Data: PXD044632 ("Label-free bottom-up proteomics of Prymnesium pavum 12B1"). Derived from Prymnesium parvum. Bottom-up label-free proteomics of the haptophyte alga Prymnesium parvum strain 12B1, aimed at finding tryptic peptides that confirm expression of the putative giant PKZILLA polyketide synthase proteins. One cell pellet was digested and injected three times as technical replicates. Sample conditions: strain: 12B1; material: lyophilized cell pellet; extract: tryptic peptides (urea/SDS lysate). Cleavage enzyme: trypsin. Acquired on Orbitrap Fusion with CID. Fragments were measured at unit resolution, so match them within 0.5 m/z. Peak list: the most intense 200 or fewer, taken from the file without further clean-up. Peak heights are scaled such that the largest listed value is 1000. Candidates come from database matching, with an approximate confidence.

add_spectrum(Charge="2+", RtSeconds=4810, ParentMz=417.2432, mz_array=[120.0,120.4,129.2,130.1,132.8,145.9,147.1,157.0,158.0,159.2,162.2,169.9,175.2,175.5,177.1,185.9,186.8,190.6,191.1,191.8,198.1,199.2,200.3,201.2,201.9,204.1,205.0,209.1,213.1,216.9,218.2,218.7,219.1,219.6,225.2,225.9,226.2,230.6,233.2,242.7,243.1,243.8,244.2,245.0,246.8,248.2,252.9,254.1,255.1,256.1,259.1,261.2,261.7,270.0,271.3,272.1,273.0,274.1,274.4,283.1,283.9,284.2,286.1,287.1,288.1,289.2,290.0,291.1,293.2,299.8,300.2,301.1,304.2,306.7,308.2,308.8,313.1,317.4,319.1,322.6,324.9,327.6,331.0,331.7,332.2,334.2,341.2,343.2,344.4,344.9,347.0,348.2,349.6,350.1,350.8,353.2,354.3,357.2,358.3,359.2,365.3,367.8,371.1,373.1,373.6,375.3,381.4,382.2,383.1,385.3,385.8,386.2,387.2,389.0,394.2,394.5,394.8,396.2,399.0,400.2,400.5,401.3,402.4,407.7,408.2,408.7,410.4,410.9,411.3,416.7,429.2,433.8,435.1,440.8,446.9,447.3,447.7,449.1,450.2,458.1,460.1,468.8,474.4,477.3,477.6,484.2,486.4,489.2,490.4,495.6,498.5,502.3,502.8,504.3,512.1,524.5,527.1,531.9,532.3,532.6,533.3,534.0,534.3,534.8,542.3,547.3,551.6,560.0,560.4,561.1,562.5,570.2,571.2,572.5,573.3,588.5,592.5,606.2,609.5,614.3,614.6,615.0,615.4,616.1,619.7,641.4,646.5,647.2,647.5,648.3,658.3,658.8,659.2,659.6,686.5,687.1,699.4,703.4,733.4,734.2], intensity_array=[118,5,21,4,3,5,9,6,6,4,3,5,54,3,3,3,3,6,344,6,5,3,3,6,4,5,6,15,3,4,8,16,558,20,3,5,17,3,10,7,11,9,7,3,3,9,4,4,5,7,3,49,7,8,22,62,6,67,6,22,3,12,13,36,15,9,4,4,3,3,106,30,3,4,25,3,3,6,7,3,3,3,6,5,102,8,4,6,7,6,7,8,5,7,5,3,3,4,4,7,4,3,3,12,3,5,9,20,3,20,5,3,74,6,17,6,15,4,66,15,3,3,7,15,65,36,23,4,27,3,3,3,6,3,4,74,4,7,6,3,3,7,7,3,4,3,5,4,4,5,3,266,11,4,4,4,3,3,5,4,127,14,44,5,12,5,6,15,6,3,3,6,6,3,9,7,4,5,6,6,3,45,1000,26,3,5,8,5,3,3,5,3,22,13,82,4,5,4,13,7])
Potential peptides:
1. FALDIVR	95%
Mods: none
Elemental formula: C39H64N10O10
Precursor error: -10.6 ppm
Explained intensity: 57%
Species: Prymnesium parvum
Precursor neutral mass: 832.472 Da
Peak identities: 175.2 (y1 +R) | 274.1 (y2 +V) | 387.2 (y3 +I) | 502.3 (y4 +D) | 615.4 (y5 +L) | 308.2 (y5++) | 686.5 (y6 +A) | 219.1 (b2 +FA) | 332.2 (b3 +L) | 447.3 (b4 +D) | 191.1 (a2)